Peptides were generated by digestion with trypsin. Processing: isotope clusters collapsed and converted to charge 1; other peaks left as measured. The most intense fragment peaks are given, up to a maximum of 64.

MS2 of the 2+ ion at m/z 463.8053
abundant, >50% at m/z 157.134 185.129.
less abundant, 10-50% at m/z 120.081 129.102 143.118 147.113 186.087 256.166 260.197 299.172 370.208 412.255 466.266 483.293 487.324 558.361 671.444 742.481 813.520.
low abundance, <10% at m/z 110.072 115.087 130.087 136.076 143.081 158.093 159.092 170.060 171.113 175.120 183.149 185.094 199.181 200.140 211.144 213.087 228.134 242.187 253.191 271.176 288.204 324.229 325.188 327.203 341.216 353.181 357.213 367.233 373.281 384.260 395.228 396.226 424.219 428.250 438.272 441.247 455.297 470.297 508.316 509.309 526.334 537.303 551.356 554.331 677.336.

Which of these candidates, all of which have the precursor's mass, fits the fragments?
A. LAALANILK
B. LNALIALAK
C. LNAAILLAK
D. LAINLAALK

Selected: A, LAALANILK.

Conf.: 99%
Peak assignments: 147.113 y1, 260.197 y2, 373.281 y3, 487.324 y4, 558.361 y5, 671.444 y6, 742.481 y7, 813.520 y8, 185.129 b2, 256.166 b3, 554.331 b6, 129.102 y1-H2O, 130.087 y1-NH3, 242.187 y2-H2O, 470.297 y4-NH3, 537.303 b6-NH3, 157.134 a2, 526.334 a6, 455.297 precursor-NH3++, 115.087 internal AA-CO, 143.081 internal AA, 158.093 internal AN-CO, 186.087 internal AN, 200.140 internal NI-CO, 228.134 internal NI, 299.172 internal LAN, 327.203 internal AALA, 341.216 internal NIL, 370.208 internal ALAN, 412.255 internal LANI